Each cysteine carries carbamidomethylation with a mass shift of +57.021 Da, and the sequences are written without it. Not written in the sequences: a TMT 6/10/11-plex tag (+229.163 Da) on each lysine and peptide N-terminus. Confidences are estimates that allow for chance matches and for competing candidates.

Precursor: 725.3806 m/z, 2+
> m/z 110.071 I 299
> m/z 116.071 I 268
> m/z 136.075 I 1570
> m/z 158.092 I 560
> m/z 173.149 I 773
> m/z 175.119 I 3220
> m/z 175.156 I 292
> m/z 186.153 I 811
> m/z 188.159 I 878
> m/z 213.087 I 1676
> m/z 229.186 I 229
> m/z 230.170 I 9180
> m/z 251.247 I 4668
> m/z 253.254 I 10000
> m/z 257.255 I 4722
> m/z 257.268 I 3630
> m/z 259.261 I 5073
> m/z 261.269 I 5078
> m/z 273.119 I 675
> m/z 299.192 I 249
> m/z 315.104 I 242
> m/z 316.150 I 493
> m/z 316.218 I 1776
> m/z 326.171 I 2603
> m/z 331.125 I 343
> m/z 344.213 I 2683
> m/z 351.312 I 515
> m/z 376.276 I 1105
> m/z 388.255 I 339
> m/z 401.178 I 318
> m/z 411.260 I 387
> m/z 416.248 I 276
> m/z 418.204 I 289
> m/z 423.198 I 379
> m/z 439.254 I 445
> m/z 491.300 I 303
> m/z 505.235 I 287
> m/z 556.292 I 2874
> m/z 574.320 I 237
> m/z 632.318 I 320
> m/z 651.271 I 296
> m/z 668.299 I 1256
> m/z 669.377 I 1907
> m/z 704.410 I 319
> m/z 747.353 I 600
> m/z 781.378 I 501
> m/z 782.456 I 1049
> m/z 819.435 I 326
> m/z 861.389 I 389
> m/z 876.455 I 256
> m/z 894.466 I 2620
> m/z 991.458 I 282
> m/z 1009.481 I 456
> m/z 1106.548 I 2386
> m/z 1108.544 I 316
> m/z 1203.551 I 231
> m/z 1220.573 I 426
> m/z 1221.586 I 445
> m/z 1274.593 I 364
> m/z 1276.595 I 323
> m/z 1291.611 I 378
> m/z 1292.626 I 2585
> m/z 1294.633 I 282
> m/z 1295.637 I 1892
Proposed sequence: NPDLIYSGADR (confident, 99%)
PTMs: only the fixed ones
Elemental formula: C60[13C]4H101N16[15N]O21
Matched intensity: 41%
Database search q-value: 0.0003
Protein: B9 domain-containing protein 2 (MGAL_10B045109, A0A8B6H6W5)
Location: 136-146
Measured neutral mass: 1448.747 Da
Explained peaks: 136.075 is immonium Y, 158.092 is y1-NH3, 175.119 is y1, 230.170 is tag ion, 273.119 is y2-NH3, 316.218 is a1, 326.171 is internal-PDL, 331.125 is internal-SGAD, 344.213 is b1, 401.178 is y4-NH3, 418.204 is y4, 439.254 is internal-PDLI, 505.235 is y5, 556.292 is b3, 651.271 is y6-NH3, 668.299 is y6, 669.377 is b4, 781.378 is y7, 782.456 is b5, 876.455 is y8-H2O, 894.466 is y8, 1106.548 is y10

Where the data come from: The sample derives from Mytilus galloprovincialis. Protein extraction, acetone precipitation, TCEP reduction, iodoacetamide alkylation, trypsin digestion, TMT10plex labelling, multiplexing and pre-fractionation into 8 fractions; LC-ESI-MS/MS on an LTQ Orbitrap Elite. Sample details: material: oocytes; multiplexed conditions: seawater control, DMSO 1.5 M, ethylene glycol 1.5 M, each cryoprotectant with flash freezing or monitored slow freezing; fraction: 3. For digestion, trypsin was used. The data come from LTQ Orbitrap Elite.